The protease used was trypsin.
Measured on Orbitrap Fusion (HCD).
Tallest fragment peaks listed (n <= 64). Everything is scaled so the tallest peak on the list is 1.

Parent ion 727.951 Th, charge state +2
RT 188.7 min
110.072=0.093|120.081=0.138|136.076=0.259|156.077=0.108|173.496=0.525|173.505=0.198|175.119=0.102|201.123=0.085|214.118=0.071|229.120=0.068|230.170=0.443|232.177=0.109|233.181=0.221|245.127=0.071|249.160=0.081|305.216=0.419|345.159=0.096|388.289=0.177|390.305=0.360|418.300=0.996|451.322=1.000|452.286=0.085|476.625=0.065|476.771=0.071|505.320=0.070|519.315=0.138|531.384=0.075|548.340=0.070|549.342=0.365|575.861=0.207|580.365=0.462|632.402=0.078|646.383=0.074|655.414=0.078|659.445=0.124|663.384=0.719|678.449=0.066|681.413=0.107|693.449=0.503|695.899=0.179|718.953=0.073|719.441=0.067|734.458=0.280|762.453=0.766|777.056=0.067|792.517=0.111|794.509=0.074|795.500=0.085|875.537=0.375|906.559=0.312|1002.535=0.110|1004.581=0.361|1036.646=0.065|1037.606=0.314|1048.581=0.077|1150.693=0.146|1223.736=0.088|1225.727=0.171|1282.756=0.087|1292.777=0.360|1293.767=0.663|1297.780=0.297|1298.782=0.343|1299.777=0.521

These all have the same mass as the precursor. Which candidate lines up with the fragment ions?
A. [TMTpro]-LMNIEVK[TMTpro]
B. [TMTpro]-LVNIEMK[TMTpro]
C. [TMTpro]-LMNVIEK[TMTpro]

C, [TMTpro]-LMNVIEK[TMTpro].

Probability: 0.99
Fragment assignments: 214.118 = internal NV; 305.216 = tag ion; 345.159 = internal MNV; 390.305 = a1; 418.300 = b1; 451.322 = y1; 549.342 = b2; 580.365 = y2; 663.384 = b3; 693.449 = y3; 718.953 = precursor-H2O 2+; 719.441 = precursor-NH3 2+; 734.458 = a4; 762.453 = b4; 792.517 = y4; 875.537 = b5; 906.559 = y5; 1004.581 = b6; 1037.606 = y6